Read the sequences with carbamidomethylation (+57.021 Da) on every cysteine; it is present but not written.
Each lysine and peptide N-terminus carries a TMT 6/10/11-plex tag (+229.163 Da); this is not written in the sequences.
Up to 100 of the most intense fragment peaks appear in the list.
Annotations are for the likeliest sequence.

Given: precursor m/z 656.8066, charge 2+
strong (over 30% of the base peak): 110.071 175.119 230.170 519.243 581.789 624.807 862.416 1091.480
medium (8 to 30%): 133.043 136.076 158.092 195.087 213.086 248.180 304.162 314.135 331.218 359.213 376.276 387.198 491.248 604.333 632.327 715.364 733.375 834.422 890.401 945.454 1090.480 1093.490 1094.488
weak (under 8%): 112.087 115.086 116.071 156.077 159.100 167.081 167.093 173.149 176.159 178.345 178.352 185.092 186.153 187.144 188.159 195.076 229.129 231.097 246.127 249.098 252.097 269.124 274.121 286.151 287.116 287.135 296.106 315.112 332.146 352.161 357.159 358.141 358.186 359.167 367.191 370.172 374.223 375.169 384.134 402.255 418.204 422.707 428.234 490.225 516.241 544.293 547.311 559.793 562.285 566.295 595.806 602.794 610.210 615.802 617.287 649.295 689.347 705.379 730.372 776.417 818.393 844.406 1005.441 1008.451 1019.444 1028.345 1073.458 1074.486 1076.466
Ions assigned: 175.119 is y(1) +R, 304.162 is y(2) +E, 359.213 is b(1) +E, 519.243 is b(2) +C, 632.327 is b(3) +L, 733.375 is b(4) +T, 862.416 is b(5) +E, 158.092 is y(1)-NH3, 286.151 is y(2)-H2O, 287.135 is y(2)-NH3, 387.198 is y(3)-CH4SO, 516.241 is y(4)-CH4SO, 617.287 is y(5)-CH4SO, 730.372 is y(6)-CH4SO, 890.401 is y(7)-CH4SO, 715.364 is b(4)-H2O, 844.406 is b(5)-H2O, 945.454 is b(6)-CH4SO, 331.218 is a(1), 491.248 is a(2), 604.333 is a(3), 705.379 is a(4), 834.422 is a(5), 624.807 is parent-CH4SO 2+, 357.159 is int CLT-H2O, 375.169 is int CLT, 112.087 is immonium R-NH3, 133.043 is immonium C(cam), 230.170 is tag ion
Peptide: ECLTEM(ox)ER
Match probability: 0.99
Modified residues: oxidation on M6
Theoretical neutral mass: 1311.6002 Da
Precursor error: -1.2 ppm
Backbone bonds with an ion: 7 of 7
Precursor neutral mass: 1311.599 Da
Stretches of unproven order: none

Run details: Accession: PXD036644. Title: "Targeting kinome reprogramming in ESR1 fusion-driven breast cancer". The study covers Homo sapiens and Mus musculus. Recorded for this sample: material: patient-derived xenograft tumor; clinical group: ER-positive breast cancer; fraction: 05. Proteolytic enzyme: trypsin. These are HCD spectra acquired on LTQ Orbitrap.